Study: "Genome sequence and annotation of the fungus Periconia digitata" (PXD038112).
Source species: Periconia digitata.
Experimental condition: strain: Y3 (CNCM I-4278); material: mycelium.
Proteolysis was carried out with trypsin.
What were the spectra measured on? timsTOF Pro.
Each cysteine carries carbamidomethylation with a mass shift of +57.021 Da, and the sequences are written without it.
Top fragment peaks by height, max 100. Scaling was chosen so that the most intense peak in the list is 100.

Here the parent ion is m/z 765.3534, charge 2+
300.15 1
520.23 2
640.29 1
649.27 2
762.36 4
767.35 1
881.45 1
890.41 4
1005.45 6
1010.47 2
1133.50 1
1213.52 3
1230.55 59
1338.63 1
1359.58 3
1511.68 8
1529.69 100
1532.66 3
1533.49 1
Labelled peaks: 520.23 (y(4)) | 649.27 (y(5) +E) | 762.36 (y(6) +L) | 890.41 (y(7) +Q) | 1005.45 (y(8) +D) | 1133.50 (y(9) +Q) | 1230.55 (y(10) +P) | 1359.58 (y(11) +E) | 640.29 (b(6)) | 1010.47 (b(9) +QLE) | 1213.52 (y(10)-NH3) | 1529.69 (parent)
Shortlist:
1. LGEPQDQLEDETR: 99%
Chemical formula: C62H100N18O27 | Explained intensity: 92% | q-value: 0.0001 | Protein: Importin N-terminal domain-containing protein (PDIGIT_LOCUS5063, A0A9W4XKM9) | Position in protein: 1057-1069 | Species: Periconia digitata | Specificity: one end was not made by the enzyme | Residues whose order the peaks leave open: L1-G2, D10-R13